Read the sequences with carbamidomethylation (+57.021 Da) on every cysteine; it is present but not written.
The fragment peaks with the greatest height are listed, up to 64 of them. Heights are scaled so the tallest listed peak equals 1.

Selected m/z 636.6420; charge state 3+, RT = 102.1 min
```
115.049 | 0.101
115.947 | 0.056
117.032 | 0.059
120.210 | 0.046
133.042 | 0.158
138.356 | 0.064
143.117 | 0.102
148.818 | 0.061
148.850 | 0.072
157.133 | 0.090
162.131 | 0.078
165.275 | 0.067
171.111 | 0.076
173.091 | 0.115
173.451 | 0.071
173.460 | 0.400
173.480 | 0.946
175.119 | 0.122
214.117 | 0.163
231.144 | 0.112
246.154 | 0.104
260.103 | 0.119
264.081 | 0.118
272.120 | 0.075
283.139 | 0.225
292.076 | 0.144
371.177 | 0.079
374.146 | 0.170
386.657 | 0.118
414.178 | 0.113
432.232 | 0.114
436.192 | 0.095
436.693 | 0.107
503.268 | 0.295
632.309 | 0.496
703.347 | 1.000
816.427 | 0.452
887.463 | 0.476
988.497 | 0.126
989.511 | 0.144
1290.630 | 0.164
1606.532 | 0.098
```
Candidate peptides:
1. [Carbamyl]-AVCMLSNTTAIAEAWAR 80%
Peaks accounted for: 115.049 b1; 133.042 imm C(cam); 173.091 internal TA; 175.119 y1; 214.117 b2; 246.154 y2; 260.103 internal VC; 264.081 internal CM-28; 272.120 internal AEA; 292.076 internal CM; 374.146 b3; 432.232 y3; 503.268 y4; 632.309 y5; 703.347 y6; 816.427 y7; 887.463 y8; 1290.630 y12

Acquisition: Derived from Labeo rohita. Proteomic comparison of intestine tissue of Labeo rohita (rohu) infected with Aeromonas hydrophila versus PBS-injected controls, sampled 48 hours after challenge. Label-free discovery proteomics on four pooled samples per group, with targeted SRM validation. Sample conditions: material: intestine tissue; treatment: vehicle (PBS injection); time: 48 hours post infection. The digestion used trypsin. MS2 spectra: HCD, acquired on Orbitrap Fusion.